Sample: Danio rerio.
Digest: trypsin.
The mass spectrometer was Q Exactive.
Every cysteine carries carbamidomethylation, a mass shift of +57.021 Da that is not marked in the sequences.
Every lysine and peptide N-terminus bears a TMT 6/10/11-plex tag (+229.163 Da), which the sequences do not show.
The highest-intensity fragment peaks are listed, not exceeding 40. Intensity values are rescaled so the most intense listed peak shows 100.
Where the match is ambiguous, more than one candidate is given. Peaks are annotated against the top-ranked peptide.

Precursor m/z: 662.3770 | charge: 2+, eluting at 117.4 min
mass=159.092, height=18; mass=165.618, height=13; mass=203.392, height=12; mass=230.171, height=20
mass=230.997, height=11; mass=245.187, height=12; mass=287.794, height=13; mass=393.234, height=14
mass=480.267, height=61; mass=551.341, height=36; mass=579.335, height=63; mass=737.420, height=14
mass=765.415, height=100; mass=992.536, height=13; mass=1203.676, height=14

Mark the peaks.
b4 at 765.415 | b3 at 579.335 | b2 at 480.267 | a3 at 551.341 | intact tag at 230.171 | imm(W) at 159.092 | a4 at 737.420 | b1 at 393.234 | b7 at 992.536 | y2 at 245.187

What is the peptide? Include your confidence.
* YSVWIGGSIL, 99%

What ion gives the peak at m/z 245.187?
At m/z 245.187 the ion is y2, which denotes the last 2 residues (IL), charge 1+.

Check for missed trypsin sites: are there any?
None present.

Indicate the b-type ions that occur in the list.
b1, b2, b3, b4 and b7.

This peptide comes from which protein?
Actin, cytoplasmic 1 (actba, Q7ZVI7), residues 337 to 346; number of other genes with the same peptide: 8.